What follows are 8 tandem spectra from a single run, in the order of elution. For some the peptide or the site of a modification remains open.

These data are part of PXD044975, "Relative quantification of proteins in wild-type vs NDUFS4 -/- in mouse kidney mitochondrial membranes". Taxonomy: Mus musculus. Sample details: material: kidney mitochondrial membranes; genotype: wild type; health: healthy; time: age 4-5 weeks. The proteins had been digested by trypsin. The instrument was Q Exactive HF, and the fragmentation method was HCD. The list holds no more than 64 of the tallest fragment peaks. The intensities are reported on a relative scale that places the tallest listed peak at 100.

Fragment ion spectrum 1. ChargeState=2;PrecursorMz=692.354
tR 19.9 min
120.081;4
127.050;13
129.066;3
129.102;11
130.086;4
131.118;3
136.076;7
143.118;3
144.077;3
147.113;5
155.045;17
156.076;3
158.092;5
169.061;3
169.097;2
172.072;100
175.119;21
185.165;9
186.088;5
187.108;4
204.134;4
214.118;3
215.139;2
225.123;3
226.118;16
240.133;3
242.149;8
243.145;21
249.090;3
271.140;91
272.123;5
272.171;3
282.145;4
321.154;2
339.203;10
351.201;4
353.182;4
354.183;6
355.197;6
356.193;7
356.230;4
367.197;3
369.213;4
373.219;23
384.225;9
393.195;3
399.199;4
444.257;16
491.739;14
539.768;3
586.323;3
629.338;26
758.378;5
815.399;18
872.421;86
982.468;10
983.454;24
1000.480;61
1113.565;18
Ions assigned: none
First choice: unknown

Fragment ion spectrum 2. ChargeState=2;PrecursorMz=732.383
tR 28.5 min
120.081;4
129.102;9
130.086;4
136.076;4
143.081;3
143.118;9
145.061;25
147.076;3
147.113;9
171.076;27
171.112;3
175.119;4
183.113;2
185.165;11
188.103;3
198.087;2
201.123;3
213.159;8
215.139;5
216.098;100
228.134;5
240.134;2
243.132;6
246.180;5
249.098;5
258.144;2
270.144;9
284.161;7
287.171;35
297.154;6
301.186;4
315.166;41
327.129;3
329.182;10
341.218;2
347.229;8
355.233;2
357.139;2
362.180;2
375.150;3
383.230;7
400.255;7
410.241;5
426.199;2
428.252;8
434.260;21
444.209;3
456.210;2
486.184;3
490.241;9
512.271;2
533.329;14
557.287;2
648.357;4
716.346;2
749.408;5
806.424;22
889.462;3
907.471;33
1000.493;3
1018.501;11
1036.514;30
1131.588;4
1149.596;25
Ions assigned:
  175.119 y1 +R
  907.471 y8
  216.098 b3 +AGS
  329.182 b4 +L
  444.209 b5 +D
  557.287 b6 +L
  889.462 y8-H2O
  198.087 b3-H2O
  426.199 b5-H2O
  188.103 a3
  301.186 a4
  240.134 int GSL-H2O
  258.144 int GSL
  120.081 immonium F
First choice: AGSLDLNFSLSPSR, 0.30

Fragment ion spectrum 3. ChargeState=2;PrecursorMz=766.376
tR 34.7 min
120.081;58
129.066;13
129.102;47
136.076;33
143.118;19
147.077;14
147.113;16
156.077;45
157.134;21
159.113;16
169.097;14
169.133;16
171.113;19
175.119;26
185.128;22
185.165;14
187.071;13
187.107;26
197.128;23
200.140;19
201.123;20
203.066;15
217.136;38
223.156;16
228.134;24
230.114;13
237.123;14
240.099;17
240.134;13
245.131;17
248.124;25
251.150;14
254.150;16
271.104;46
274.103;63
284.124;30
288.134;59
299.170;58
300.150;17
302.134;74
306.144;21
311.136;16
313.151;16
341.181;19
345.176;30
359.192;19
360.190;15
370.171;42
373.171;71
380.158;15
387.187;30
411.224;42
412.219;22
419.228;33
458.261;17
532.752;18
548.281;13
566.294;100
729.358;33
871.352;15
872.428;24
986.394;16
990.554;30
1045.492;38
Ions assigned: none
First choice: unassigned

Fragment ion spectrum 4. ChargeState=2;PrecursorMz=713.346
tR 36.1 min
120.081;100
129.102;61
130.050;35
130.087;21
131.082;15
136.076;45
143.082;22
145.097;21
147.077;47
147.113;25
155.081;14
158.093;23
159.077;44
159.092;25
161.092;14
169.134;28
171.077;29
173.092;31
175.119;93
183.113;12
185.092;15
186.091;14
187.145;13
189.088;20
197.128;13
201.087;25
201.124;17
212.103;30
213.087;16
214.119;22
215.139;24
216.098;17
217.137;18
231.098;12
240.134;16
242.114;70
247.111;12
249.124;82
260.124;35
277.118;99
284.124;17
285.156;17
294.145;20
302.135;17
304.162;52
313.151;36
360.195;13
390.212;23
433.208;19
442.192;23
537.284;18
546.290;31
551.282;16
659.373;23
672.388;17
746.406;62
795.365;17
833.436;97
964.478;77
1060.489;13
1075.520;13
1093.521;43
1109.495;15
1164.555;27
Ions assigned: none
First choice: no peptide assigned

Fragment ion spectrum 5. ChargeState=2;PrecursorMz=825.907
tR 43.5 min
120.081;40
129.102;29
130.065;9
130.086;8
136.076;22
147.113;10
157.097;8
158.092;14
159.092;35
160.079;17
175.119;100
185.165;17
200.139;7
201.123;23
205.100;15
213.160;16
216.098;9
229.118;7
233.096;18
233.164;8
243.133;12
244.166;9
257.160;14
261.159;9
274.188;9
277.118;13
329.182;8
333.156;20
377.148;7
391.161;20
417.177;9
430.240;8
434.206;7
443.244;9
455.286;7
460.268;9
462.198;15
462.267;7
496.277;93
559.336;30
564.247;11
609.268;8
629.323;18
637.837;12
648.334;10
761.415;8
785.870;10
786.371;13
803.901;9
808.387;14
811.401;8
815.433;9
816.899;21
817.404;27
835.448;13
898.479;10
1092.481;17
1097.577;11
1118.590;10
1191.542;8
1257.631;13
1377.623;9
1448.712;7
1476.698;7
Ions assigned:
  175.119 y1 +R
  274.188 y2 +V
  460.268 y3 +W
  559.336 y4 +V
  835.448 y6 +FE
  496.277 y7++ +R
  637.837 y10++ +PAD
  233.096 b2 +MT
  377.148 b4 +GS
  1092.481 b10
  1191.542 b11 +V
  1377.623 b12 +W
  1476.698 b13 +V
  158.092 y1-NH3
  257.160 y2-NH3
  443.244 y3-NH3
  1257.631 y10-NH3
  629.323 y10-NH3++
  205.100 a2
  816.899 prec-H2O++
  201.123 int EV-CO
  229.118 int EV
  277.118 int FE
  120.081 immonium F
  159.092 immonium W
  817.404 prec-H2O++ 13C
First choice: MTGSPADRFEVWVR, 0.99
Formula: C73H111N21O21S
Monoisotopic mass: 1649.7984 Da
Species: Mus musculus

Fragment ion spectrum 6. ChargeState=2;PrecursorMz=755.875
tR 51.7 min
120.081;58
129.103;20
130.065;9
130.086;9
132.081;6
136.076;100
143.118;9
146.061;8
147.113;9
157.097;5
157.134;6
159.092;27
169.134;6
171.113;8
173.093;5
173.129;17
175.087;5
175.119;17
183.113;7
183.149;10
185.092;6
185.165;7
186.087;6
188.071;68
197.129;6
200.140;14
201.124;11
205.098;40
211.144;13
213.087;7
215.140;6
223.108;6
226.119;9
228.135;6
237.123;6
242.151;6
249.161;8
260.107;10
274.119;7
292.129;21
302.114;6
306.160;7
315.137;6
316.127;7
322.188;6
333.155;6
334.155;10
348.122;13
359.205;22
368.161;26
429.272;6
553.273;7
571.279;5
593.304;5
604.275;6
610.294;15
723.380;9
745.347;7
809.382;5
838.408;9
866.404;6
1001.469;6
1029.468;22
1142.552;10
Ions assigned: none
First choice: no reliable match

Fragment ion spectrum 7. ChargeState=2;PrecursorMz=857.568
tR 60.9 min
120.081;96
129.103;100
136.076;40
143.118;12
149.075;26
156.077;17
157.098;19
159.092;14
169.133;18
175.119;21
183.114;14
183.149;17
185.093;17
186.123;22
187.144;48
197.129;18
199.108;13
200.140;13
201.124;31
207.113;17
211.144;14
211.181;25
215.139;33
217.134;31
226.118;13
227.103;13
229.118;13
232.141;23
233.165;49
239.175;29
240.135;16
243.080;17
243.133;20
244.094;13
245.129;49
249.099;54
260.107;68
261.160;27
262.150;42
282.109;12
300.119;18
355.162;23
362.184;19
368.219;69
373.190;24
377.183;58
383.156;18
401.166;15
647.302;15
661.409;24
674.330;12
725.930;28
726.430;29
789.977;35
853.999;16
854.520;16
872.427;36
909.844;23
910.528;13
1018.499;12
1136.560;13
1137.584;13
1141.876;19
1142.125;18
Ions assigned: none
First choice: no peptide assigned

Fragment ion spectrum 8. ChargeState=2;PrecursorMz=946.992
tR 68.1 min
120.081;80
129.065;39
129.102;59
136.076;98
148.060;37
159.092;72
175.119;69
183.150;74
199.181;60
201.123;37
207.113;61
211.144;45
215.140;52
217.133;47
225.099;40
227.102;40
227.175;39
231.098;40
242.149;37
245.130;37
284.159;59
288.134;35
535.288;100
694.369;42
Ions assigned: none
First choice: not identified